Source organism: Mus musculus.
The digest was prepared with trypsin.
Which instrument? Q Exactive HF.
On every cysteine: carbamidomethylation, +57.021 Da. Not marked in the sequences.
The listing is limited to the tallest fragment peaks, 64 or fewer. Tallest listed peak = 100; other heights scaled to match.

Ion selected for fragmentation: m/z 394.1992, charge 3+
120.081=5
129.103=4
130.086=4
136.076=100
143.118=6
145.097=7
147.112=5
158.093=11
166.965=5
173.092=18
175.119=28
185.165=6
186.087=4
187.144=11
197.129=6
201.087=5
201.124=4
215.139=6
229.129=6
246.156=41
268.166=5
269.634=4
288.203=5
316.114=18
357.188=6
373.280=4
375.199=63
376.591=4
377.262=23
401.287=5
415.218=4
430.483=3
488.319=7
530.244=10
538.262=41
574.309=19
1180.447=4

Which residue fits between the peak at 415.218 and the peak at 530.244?
With a residue mass of 115.027, aspartate (D) matches the gap of 115.026.

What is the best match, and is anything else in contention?
* LTAEDLYEAR | 99%

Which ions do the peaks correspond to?
imm(Y) 136.076, int(TA-CO) 145.097, y1-NH3 158.093, int(TA) 173.092, y1 175.119, a2 187.144, b2-H2O 197.129, int(AE) 201.087, b2 215.139, y2-NH3 229.129, y2 246.156, b3-H2O 268.166, y4++ 269.634, int(AED) 316.114, y3-H2O 357.188, y3 375.199, b4 415.218, b5 530.244, y4 538.262

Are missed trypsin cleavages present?
No, none.

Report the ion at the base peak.
What appears at m/z 136.076 is imm(Y), namely the immonium ion of tyrosine.